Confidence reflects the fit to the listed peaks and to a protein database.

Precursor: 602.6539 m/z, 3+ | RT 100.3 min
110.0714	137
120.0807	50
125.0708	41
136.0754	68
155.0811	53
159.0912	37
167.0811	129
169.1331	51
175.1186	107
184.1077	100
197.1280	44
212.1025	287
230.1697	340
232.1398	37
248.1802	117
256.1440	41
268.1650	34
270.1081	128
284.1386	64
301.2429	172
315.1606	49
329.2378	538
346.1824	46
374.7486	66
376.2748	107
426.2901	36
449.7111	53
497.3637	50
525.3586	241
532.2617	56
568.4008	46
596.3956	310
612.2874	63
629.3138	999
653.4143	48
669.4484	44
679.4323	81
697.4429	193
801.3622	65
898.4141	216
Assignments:
y1: 175.1186
y2: 232.1398
y3: 346.1824
y4: 532.2617
y5: 629.3138
y5++: 315.1606
y7: 801.3622
y8: 898.4141
y8++: 449.7111
b1: 329.2378
b2: 426.2901
b3: 525.3586
b4: 596.3956
b5: 697.4429
y5-NH3: 612.2874
b5-H2O: 679.4323
a1: 301.2429
a3: 497.3637
a4: 568.4008
a5: 669.4484
internal PG: 155.0811
internal PV-CO: 169.1331
internal PN-CO: 184.1077
internal PV: 197.1280
internal PN: 212.1025
internal PW-CO: 256.1440
internal PVA: 268.1650
internal PGD: 270.1081
internal PW: 284.1386
imm(W): 159.0912
cleaved tag: 230.1697
Sequence: (tmt)-VPVATPNPGDPWNGR - 99%
Formula: C78[13C]4H125N22[15N]O23
Mass error: -1.4 ppm
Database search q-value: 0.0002
Protein's organism: Mus musculus

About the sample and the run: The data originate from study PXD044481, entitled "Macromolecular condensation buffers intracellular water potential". The biological source of the sample is Mus musculus. Sample conditions: material: primary lung fibroblasts; tmt channels: control, hypoosmotic, hyperosmotic, low temperature, high temperature (duplicates) mixed in one run. The digest was prepared with trypsin. Fragmentation was carried out by HCD, with Q Exactive as the instrument.